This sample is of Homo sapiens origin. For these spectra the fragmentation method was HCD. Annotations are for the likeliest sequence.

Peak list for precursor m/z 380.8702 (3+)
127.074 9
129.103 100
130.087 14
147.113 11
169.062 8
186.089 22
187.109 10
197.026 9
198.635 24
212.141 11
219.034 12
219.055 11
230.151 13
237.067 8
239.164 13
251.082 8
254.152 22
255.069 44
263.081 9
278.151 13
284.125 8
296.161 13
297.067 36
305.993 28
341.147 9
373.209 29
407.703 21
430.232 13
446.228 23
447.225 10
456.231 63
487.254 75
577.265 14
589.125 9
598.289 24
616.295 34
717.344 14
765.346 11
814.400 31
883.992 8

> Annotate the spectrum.
ion	m/z
y1 +K	147.113
y3 +PE	373.209
y3++	187.109
y4 +G	430.232
y5 +G	487.254
y6 +E	616.295
y7 +T	717.344
y8 +P	814.400
y8++	407.703
y9++ +P	456.231
b2 +TK	230.151
y1-H2O	129.103
y1-NH3	130.087
y6-H2O	598.289
y9-H2O++	447.225
b2-H2O	212.141
b5-H2O++	254.152
int. PPT-H2O	278.151
int. GPE	284.125
int. PPT	296.161
int. EGGP	341.147

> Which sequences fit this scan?
  TKPPTEGGPEK, 0.99

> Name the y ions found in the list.
y1, y3, y4, y5, y6, y7, y8 and y9.